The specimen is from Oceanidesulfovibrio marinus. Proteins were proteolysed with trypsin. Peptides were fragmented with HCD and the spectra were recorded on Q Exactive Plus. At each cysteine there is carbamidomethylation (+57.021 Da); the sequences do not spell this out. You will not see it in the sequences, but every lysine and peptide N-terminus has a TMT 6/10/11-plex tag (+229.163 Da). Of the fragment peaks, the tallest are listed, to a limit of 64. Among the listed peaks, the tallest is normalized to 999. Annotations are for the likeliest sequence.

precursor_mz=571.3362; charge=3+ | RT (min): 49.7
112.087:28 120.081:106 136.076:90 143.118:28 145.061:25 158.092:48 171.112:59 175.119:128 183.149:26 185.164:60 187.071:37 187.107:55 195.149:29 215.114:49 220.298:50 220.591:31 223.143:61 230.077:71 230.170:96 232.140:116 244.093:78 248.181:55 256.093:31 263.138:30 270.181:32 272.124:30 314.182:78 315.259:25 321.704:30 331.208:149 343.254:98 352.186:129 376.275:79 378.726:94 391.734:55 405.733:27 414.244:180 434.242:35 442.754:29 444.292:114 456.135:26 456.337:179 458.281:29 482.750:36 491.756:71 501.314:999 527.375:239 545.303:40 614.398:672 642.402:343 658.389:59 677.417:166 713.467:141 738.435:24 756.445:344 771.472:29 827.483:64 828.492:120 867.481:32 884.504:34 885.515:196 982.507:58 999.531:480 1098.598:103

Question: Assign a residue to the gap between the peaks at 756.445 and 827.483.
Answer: The distance between the peaks is 71.038, which fits the residue mass of alanine (A), 71.037.

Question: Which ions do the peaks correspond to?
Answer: y1 +R 175.119, y2 +G 232.140, y3 +V 331.208, y4 +I 444.292, y5 +G 501.314, y6 +I 614.398, y7 +V 713.467, y8 +D 828.492, y9 +G 885.515, b1 +L 343.254, b2 +L 456.337, b3 +A 527.375, b4 +D 642.402, b5 +N 756.445, b6 +A 827.483, b7 +G 884.504, b8 +D 999.531, b9 +V 1098.598, y1-NH3 158.092, y2-NH3 215.114, y3-NH3 314.182, b5-H2O 738.435, b7-NH3 867.481, b8-NH3 982.507, a1 315.259, internal IG-CO 143.118, internal IG 171.112, internal AD 187.071, internal DN 230.077, internal AGD 244.093, internal VIG 270.181, internal GDV 272.124, R-NH3 immonium 112.087, tag ion 230.170

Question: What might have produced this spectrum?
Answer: {"LLADNAGDVIGIVGR": 0.99}

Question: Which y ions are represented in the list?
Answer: y1, y2, y3, y4, y5, y6, y7, y8 and y9.